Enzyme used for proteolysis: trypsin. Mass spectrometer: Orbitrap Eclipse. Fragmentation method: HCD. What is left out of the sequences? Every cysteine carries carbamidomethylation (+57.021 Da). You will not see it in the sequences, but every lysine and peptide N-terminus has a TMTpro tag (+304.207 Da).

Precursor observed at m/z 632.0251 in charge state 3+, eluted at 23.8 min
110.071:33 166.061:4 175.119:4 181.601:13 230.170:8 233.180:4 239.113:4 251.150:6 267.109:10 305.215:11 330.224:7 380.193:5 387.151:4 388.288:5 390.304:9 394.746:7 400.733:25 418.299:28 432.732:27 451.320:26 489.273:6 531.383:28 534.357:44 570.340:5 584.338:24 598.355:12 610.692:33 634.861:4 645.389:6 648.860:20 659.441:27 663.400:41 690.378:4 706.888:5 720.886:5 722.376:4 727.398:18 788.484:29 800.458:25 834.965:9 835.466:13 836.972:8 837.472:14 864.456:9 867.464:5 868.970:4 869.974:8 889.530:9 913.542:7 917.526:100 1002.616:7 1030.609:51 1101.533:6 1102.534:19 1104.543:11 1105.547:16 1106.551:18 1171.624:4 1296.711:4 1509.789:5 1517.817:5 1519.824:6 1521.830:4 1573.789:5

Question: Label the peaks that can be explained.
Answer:
ion	m/z
y1	451.320
y2	598.355
y3	727.398
y4	864.456
y4++	432.732
y5++	489.273
b1	418.299
b2	531.383
b3	659.441
b4	788.484
b5	917.526
b6	1030.609
b7++	584.338
b8	1296.711
b8++	648.860
b9++	722.376
y2-CH4SO	534.357
y3-CH4SO	663.400
y4-CH4SO	800.458
y4-CH4SO++	400.733
y5-CH4SO	913.542
y7-CH4SO	1171.624
a1	390.304
a5	889.530
a6	1002.616
precursor-CH4SO+++	610.692
int(HE-CO)	239.113
int(IH)	251.150
int(HE)	267.109
int(EIH)	380.193
int(QEE)	387.151
imm. H	110.071
cleaved tag	305.215

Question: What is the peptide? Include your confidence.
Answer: LLQEEIHEM(+15.99)K
Confidence: confident

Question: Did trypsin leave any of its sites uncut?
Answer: Zero missed sites.

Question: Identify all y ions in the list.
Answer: y1, y2, y3, y4 and y5.